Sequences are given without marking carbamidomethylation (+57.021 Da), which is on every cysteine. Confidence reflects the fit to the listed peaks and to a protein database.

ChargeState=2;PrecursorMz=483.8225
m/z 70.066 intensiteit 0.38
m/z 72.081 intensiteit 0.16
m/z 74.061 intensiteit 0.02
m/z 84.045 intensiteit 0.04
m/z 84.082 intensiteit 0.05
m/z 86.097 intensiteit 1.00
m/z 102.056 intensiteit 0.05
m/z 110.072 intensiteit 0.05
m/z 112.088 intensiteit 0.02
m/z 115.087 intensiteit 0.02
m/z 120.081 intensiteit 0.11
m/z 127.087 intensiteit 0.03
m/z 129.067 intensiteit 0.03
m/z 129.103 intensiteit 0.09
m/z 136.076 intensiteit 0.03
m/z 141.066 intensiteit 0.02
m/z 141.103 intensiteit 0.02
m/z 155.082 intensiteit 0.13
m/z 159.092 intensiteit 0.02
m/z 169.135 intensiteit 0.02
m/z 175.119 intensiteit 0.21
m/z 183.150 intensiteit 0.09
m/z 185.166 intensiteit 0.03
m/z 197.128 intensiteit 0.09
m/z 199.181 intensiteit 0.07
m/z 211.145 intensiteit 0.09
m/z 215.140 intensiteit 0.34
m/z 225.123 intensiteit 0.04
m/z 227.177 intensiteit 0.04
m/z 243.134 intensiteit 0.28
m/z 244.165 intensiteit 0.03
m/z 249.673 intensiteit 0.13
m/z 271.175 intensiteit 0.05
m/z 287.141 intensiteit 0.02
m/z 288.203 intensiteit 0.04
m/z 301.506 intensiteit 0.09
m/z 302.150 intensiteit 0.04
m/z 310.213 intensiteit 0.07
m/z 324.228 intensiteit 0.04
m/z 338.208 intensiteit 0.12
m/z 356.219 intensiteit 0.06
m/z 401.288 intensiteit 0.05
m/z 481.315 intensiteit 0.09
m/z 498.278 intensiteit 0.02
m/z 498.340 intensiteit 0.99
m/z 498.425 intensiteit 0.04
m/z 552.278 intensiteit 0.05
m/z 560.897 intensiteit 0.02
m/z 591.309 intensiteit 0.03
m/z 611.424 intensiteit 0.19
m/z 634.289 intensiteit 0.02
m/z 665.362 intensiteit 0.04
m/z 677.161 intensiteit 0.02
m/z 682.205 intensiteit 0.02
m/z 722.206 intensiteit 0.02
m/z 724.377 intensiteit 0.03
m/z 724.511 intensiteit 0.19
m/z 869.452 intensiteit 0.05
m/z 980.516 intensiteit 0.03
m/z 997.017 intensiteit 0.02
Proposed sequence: ELLLPILR 95%
Formula: C46H83N11O11
Bond coverage: 6 of 7
Precursor neutral mass: 965.630 Da
Residues the ladder does not order: E1-L2
Fragment matches:
70.066  imm P
84.045  imm E-H2O
86.097  imm L/I
102.056  a1
112.088  imm R-NH3
175.119  y1
183.150  int. LP-CO
199.181  int. LL-CO
211.145  int. LP
215.140  a2
225.123  b2-H2O
227.177  int. LL
243.134  b2
249.673  y4++
271.175  y2-NH3
288.203  y2
324.228  int. LLP
338.208  b3-H2O
356.219  b3
401.288  y3
481.315  y4-NH3
498.340  y4
611.424  y5
724.511  y6

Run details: This one is from Streptomyces peucetius subsp. caesius. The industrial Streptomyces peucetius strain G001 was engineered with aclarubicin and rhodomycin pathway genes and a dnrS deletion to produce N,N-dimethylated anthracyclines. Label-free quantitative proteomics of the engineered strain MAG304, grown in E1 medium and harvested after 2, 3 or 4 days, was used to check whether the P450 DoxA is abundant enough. Protease: trypsin. The measurements used Q Exactive HF as the mass spectrometer and HCD for fragmentation.